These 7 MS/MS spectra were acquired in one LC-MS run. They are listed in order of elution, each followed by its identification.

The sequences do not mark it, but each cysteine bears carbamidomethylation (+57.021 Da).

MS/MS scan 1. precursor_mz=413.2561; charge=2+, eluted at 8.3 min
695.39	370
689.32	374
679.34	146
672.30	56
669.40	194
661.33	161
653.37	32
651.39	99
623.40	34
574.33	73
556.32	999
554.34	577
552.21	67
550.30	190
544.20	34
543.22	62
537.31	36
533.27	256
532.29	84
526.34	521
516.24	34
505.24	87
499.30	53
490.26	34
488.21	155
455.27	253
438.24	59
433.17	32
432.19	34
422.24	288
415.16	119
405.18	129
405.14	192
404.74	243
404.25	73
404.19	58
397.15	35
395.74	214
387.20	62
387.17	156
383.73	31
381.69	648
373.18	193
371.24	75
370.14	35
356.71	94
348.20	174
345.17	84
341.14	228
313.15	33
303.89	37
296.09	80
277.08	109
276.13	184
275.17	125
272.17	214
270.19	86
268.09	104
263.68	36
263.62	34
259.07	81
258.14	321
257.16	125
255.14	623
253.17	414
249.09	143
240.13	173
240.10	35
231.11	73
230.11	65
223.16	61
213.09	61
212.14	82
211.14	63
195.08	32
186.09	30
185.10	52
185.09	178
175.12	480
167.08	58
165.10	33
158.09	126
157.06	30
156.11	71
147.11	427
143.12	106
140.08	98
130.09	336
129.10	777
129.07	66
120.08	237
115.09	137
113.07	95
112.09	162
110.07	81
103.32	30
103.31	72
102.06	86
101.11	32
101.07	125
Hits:
1. LRGQVPR | 0.99
Molecular formula: C35H64N14O9; Monoisotopic mass: 824.4981 Da
Fragment ions:
ion	m/z
immonium Q	101.07
immonium R-NH3	112.09
y1-NH3+	158.09
y1+	175.12
b2-NH3+	253.17
y2-NH3+	255.14
b2+	270.19
y2+	272.17
y6-NH3++	348.20
y6++	356.71
y3+	371.24
parent-H2O++	404.25
parent-NH3++	404.74
b4-NH3+	438.24
b4+	455.27
y4+	499.30
a5+	526.34
b5-NH3+	537.31
b5+	554.34
y5+	556.32
a6+	623.40
b6+	651.39
y6-NH3+	695.39

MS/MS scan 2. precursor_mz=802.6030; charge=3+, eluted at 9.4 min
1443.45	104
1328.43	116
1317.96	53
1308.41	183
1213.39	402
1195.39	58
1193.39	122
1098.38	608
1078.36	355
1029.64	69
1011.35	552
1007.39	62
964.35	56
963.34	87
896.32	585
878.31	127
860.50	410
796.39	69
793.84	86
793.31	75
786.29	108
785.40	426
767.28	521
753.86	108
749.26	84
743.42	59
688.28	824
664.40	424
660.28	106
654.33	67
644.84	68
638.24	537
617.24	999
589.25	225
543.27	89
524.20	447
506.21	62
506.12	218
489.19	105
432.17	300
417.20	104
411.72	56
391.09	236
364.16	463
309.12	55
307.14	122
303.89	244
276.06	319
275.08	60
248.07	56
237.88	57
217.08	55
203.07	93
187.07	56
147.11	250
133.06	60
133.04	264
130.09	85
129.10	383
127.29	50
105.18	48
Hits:
1. RCDGQADCDDDSDEENCGCK | 0.99
Molecular formula: C85H132N30O44S4; Monoisotopic mass: 2404.7897 Da
Fragment ions:
ion	m/z
y1-H2O+	129.10
y1-NH3+	130.09
immonium C(cam)	133.04
y1+	147.11
int. AD	187.07
int. DS	203.07
int. CD-CO	248.07
int. NC	275.08
int. CD	276.06
y2+	307.14
b5++	309.12
y3+	364.16
int. DCD	391.09
b3+	432.17
b4+	489.19
int. DCDD	506.12
y4+	524.20
a5+	589.25
b5+	617.24
y5+	638.24
a6+	660.28
b6+	688.28
y6-H2O+	749.26
y6+	767.28
b7-NH3+	786.29
y7-H2O+	878.31
y7+	896.32
b8+	963.34
y8+	1011.35
b9+	1078.36
y9+	1098.38
b10+	1193.39
y10-H2O+	1195.39
y10+	1213.39
b11+	1308.41
y11+	1328.43
y12+	1443.45

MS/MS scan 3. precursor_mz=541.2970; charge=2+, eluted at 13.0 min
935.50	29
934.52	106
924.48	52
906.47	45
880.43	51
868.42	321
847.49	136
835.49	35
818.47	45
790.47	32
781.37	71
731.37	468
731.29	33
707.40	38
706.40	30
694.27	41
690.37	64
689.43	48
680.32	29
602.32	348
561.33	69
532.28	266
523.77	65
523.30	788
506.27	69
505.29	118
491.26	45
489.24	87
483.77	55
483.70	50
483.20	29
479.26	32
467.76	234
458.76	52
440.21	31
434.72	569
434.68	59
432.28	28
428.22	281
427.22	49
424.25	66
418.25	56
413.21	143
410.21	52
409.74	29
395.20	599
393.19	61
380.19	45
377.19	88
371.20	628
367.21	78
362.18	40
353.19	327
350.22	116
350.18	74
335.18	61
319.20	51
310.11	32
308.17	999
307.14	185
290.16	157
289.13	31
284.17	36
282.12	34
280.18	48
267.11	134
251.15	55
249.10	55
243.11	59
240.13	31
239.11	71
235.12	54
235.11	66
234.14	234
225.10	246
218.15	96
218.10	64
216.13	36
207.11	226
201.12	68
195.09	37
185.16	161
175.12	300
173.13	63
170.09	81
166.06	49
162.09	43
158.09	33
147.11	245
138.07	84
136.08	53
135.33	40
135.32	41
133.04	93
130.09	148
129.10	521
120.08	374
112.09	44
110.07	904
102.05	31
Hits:
1. FSGTKEITAK | 0.90
Molecular formula: C48H80N12O16; Monoisotopic mass: 1080.5815 Da
Fragment ions:
ion	m/z
immonium E	102.05
immonium F	120.08
y1-H2O+	129.10
y1-NH3+	130.09
y1+	147.11
y2-NH3+	201.12
a2+	207.11
y2+	218.15
b2+	235.11
y3+	319.20
y8++	424.25
y4+	432.28
y9-H2O++	458.76
y9++	467.76
y5+	561.33
y7+	790.47
y8+	847.49
y9+	934.52

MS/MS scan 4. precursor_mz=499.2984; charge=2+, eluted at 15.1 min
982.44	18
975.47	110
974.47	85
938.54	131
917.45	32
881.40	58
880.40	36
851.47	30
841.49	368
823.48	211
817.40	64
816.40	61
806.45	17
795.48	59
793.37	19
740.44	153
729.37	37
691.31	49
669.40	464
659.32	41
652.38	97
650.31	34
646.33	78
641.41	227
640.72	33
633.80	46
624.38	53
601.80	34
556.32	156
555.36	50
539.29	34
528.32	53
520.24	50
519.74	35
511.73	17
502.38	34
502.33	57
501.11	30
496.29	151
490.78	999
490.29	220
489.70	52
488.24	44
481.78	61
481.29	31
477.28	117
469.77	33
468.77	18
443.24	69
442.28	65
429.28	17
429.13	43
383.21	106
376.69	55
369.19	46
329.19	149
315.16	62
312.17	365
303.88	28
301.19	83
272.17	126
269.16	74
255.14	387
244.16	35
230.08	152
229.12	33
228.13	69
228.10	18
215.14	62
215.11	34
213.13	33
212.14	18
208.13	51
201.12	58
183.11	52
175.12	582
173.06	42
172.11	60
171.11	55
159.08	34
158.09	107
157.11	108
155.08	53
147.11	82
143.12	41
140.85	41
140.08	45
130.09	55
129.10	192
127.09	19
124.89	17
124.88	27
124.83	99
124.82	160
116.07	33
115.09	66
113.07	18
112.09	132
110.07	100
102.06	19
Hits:
1. RTGQLLPGR | 0.99
Molecular formula: C42H76N16O12; Monoisotopic mass: 996.5829 Da
Fragment ions:
ion	m/z
immonium R-NH3	112.09
int. PG-CO	127.09
int. PG	155.08
y1-H2O+	157.11
y1-NH3+	158.09
int. TG	159.08
y1+	175.12
y2-NH3+	215.11
y3-NH3+	312.17
y3+	329.19
y4+	442.28
b4+	443.24
parent-H2O++	490.29
parent-NH3++	490.78
a5+	528.32
b5-NH3+	539.29
y5+	555.36
b5+	556.32
a6+	641.41
b6-NH3+	652.38
b6+	669.40
y7+	740.44
a8+	795.48
b8-NH3+	806.45
b8+	823.48
y8+	841.49

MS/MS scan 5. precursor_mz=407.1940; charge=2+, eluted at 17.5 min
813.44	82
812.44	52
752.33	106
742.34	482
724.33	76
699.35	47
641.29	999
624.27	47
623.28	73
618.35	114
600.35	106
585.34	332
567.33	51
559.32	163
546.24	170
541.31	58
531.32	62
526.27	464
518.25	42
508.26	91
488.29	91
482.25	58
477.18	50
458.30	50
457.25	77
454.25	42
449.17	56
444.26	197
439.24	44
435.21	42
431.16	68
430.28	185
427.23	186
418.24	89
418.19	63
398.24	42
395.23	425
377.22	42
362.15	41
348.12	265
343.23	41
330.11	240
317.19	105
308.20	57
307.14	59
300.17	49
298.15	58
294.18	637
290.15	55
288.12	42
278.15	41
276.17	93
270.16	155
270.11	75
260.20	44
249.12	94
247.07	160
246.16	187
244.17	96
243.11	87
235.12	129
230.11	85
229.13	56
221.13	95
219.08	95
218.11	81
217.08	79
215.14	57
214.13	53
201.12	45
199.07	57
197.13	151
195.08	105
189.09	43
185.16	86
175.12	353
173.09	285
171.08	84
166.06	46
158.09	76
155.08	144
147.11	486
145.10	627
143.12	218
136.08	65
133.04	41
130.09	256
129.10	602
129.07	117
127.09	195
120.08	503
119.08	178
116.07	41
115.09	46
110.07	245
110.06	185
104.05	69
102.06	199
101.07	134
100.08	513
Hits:
1. ATDMTFK | 0.99
Molecular formula: C35H56N8O12S; Monoisotopic mass: 812.3738 Da
Fragment ions:
ion	m/z
immonium M	104.05
immonium F	120.08
y1-H2O+	129.10
y1-NH3+	130.09
a2+	145.10
y1+	147.11
b2-H2O+	155.08
b2+	173.09
b3-H2O+	270.11
y2-H2O+	276.17
b3+	288.12
y2+	294.18
int. TDM-H2O	330.11
int. TDM	348.12
y3-H2O+	377.22
y3+	395.23
int. TDMT	449.17
y4-H2O+	508.26
y4+	526.27
y5-H2O+	623.28
y5-NH3+	624.27
y5+	641.29
y6-H2O+	724.33
y6+	742.34

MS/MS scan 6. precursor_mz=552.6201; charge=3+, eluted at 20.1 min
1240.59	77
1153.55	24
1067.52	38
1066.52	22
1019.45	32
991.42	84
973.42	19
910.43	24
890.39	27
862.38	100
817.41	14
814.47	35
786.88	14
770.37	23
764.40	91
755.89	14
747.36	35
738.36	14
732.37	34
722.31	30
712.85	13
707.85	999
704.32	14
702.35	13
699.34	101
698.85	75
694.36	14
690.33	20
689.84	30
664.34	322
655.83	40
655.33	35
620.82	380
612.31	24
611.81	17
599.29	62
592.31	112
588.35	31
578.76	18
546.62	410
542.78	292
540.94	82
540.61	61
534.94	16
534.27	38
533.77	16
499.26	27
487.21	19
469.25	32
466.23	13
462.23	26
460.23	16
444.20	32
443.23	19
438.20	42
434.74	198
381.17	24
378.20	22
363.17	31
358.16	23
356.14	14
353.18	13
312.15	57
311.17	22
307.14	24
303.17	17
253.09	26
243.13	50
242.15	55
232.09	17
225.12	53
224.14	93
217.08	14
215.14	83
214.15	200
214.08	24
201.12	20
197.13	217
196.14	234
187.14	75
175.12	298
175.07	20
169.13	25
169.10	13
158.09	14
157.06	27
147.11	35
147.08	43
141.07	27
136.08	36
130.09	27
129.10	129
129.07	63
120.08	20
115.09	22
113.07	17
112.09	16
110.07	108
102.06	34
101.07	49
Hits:
1. QLSSGVSEIRHTADR | 0.99
Molecular formula: C67H114N24O25; Monoisotopic mass: 1654.8387 Da
Fragment ions:
ion	m/z
a1+	101.07
immonium E	102.06
immonium H	110.07
immonium R-NH3	112.09
int. SS-CO	147.08
int. SS-H2O	157.06
y1-NH3+	158.09
int. SS	175.07
y1+	175.12
int. LS	201.12
int. SSG-H2O	214.08
a2+	214.15
int. EI-CO	215.14
int. SE	217.08
b2-H2O+	224.14
b2-NH3+	225.12
int. SSG	232.09
b2+	242.15
int. EI	243.13
b3-H2O+	311.17
b3-NH3+	312.15
y6++	378.20
y7++	434.74
y12+++	443.23
y4+	462.23
y8++	499.26
y9-H2O++	533.77
y9-NH3++	534.27
y9++	542.78
parent-H2O+++	546.62
y10++	592.31
y5+	599.29
y11-H2O++	611.81
y11-NH3++	612.31
y11++	620.82
y12-H2O++	655.33
y12-NH3++	655.83
y12++	664.34
y13-H2O++	698.85
y13-NH3++	699.34
y13++	707.85
b14-H2O++	732.37
y6-NH3+	738.36
y14-NH3++	755.89
y14++	764.40
b8-H2O+	770.37
y9-NH3+	1067.52

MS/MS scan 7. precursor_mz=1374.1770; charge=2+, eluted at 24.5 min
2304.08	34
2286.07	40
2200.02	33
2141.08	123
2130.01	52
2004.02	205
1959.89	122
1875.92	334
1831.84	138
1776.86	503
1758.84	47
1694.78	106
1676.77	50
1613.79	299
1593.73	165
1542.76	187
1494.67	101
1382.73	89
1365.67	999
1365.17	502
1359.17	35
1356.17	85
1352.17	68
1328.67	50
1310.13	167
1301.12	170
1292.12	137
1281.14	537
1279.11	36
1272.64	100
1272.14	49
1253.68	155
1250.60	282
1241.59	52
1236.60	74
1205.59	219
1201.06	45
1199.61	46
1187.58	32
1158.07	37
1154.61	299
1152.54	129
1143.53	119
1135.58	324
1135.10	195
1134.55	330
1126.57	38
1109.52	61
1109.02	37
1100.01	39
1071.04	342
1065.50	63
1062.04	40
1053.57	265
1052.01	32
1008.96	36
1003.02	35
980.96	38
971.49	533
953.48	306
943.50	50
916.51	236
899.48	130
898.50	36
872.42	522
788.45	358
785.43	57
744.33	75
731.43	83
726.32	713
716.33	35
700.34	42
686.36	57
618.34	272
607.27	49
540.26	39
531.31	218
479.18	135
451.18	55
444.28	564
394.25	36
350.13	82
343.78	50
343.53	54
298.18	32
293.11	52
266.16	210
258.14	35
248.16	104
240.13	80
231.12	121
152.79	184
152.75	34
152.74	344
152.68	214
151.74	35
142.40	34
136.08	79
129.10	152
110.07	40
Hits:
1. ADYEKHKVYACEVTHQGLSSPVTK | 0.99
Molecular formula: C120H187N33O39S; Monoisotopic mass: 2746.3385 Da
Fragment ions:
ion	m/z
immonium H	110.07
y1-H2O+	129.10
immonium Y	136.08
int. EK-H2O	240.13
y2+	248.16
int. EK	258.14
int. KH	266.16
int. YE	293.11
int. PVT	298.18
b3+	350.13
int. KHK	394.25
y4+	444.28
a4+	451.18
b4+	479.18
y5+	531.31
b5+	607.27
y6+	618.34
a6+	716.33
b6-H2O+	726.32
y7+	731.43
b6+	744.33
y8+	788.45
b7+	872.42
y9-H2O+	898.50
y9-NH3+	899.48
y9+	916.51
a8+	943.50
b8-H2O+	953.48
b8+	971.49
b17++	1008.96
y10+	1053.57
y19-H2O++	1062.04
b18++	1065.50
y19++	1071.04
b19-H2O++	1100.01
b19++	1109.02
b19++ iso1	1109.52
y20-NH3++	1126.57
b9+	1134.55
y20++	1135.10
b20-H2O++	1143.53
b20++	1152.54
y11+	1154.61
b10-H2O+	1187.58
y21++	1199.61
b21++	1201.06
b10+	1205.59
b22-H2O++	1241.59
b22++	1250.60
y12+	1253.68
y22-H2O++	1272.14
y22-NH3++	1272.64
y22++	1281.14
b23-H2O++	1292.12
b23++	1301.12
parent-H2O++	1365.17
parent-NH3++	1365.67
y13+	1382.73
b12+	1494.67
y14+	1542.76
b13+	1593.73
y15+	1613.79
b14-H2O+	1676.77
b14+	1694.78
y16-H2O+	1758.84
y16+	1776.86
b15+	1831.84
y17+	1875.92
b16+	1959.89
y18+	2004.02
b18+	2130.01
y19+	2141.08
b19-NH3+	2200.02
b20-H2O+	2286.07
b20+	2304.08

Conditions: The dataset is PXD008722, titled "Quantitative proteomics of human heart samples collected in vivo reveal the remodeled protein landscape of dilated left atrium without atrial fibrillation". The biological material was derived from Homo sapiens. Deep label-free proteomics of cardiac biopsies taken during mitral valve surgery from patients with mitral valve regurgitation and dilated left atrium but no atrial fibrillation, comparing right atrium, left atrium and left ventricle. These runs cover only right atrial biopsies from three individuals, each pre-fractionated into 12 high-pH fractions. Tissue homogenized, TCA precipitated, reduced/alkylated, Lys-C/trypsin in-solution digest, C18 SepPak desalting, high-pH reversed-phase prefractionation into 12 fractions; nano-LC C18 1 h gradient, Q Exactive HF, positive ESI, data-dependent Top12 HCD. Conditions of this sample: material: right atrium biopsy; clinical group: mitral valve regurgitation; fraction: 2. The protein sample was treated with trypsin for digestion. Which fragmentation method? HCD.